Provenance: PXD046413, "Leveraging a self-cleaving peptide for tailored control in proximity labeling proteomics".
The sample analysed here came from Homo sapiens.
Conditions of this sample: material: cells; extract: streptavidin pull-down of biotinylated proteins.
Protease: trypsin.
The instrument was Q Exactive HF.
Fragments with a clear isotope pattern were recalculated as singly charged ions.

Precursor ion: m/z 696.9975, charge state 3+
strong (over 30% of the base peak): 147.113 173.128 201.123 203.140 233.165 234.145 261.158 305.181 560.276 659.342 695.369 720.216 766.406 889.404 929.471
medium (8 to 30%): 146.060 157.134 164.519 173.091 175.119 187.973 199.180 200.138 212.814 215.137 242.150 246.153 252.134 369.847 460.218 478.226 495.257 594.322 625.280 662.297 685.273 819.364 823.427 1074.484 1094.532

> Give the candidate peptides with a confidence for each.
LFTAHNNM[+15.9949]TNYATVW[+3.9949]ASK
Reliability: high
Could also be: none close

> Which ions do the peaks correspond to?
147.113 y1+ | 234.145 y2+ | 305.181 y3+ | 495.257 y4+ | 594.322 y5+ | 695.369 y6+ | 766.406 y7+ | 929.471 y8+ | 261.158 b2+ | 662.297 b11++ | 478.226 y4-NH3+ | 233.165 a2+ | 173.091 internal TA | 173.128 internal TV-CO | 201.123 internal TV

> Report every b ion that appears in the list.
b2 and b11.

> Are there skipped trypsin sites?
No missed sites.